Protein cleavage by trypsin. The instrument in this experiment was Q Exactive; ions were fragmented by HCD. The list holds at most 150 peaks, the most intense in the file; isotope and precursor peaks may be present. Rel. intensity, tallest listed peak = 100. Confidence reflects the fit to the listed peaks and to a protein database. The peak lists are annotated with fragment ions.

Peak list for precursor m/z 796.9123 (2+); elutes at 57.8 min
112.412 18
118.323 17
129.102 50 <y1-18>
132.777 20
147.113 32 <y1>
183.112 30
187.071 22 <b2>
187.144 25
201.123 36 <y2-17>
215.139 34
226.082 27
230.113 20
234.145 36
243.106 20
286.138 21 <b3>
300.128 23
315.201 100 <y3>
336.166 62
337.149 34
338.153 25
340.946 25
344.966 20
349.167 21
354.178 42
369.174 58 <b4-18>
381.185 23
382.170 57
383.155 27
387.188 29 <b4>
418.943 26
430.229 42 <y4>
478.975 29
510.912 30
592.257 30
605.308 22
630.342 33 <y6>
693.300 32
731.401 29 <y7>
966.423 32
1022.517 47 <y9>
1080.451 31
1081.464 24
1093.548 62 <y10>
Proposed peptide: ADVTIAYQTTVDPAK - 99%
PTMs: none
Molecular formula: C70H113N17O25
Calculated monoisotopic mass: 1591.8094 Da
Observed mass: 1591.810 Da
Specificity: one end was not made by the enzyme